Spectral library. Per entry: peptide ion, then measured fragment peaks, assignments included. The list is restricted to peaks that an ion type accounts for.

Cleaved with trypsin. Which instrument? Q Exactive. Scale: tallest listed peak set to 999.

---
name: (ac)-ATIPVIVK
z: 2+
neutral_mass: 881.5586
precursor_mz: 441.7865
mass: [129.102, 130.086, 147.113, 197.094, 215.103, 228.170, 246.181, 278.196, 310.176, 310.212, 359.265, 409.281, 458.334, 555.387, 668.472]
h: [153, 117, 256, 272, 263, 44, 324, 86, 123, 999, 346, 220, 82, 967, 41]
annotation: ["y1-H2O", "y1-NH3", "y1", "b2-H2O", "b2", "y2-H2O", "y2", "y5++", "b3-H2O", "int. IPV", "y3", "int. PVIV", "y4", "y5", "y6"]
Assignment confidence: secure, 99%